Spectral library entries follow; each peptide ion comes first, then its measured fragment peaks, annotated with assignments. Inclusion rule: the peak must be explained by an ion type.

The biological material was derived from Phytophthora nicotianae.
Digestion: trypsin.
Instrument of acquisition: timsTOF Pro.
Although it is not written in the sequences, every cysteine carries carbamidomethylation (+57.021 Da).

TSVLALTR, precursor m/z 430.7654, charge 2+
270.145 [37] [b3-H2O],
288.160 [11] [b3],
371.235 [19] [y3-H2O],
389.256 [83] [y3],
401.244 [15] [b4],
460.291 [555] [y4],
556.352 [30] [y5-NH3],
573.375 [999] [y5],
672.445 [677] [y6],
741.469 [22] [y7-H2O],
759.475 [345] [y7]
Estimated probability: 99%

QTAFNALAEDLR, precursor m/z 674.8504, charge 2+
283.143 [81] [b3-H2O],
301.153 [36] [b3],
333.157 [37] [int. AFN],
430.210 [53] [b4-H2O],
532.278 [351] [y4],
545.238 [186] [b5-NH3],
585.298 [84] [y5-H2O],
603.310 [965] [y5],
616.276 [425] [b6-NH3],
716.396 [865] [y6],
729.368 [102] [b7-NH3],
746.377 [43] [b7],
770.403 [54] [y7-NH3],
787.433 [803] [y7],
800.394 [61] [b8-NH3],
884.452 [80] [y8-NH3],
901.477 [999] [y8],
946.457 [41] [b9],
1043.481 [248] [b10-H2O],
1048.549 [699] [y9],
1061.491 [39] [b10],
1119.588 [596] [y10],
1202.620 [65] [y11-H2O],
1220.624 [113] [y11]
Estimated probability: 99%

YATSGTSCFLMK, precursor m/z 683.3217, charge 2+
207.116 [64] [a2],
480.212 [102] [b5],
506.733 [72] [y9-H2O++],
557.262 [376] [y10-H2O++],
563.247 [81] [b6-H2O],
581.259 [66] [b6],
698.340 [140] [y5],
785.376 [273] [y6],
886.413 [546] [y7],
925.422 [89] [y8-H2O],
943.440 [734] [y8],
957.385 [173] [b9-H2O],
975.382 [89] [b9],
1030.475 [835] [y9],
1113.508 [136] [y10-H2O],
1131.526 [999] [y10],
1202.553 [305] [y11]
Estimated probability: 90%

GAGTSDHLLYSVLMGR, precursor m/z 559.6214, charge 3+
413.221 [72] [y7++],
476.267 [283] [y4],
592.291 [39] [b12-H2O++],
662.372 [251] [y6],
686.861 [63] [y12-H2O++],
695.857 [45] [y12++],
825.431 [262] [y7],
852.427 [313] [b9],
938.518 [39] [y8],
1051.617 [53] [y9],
1084.506 [44] [b11-H2O],
1102.530 [48] [b11],
1473.744 [285] [y13-H2O],
1491.750 [126] [y13],
1530.798 [175] [y14-H2O],
1548.796 [999] [y14]
Estimated probability: 99%

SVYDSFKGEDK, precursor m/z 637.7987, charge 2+
448.205 [13] [y4],
576.305 [26] [y5],
681.287 [11] [b6-H2O],
723.375 [23] [y6],
810.404 [45] [y7],
925.429 [76] [y8],
1070.471 [24] [y9-H2O],
1088.494 [392] [y9],
1187.564 [45] [y10],
1274.592 [999] [prec]
Estimated probability: 99%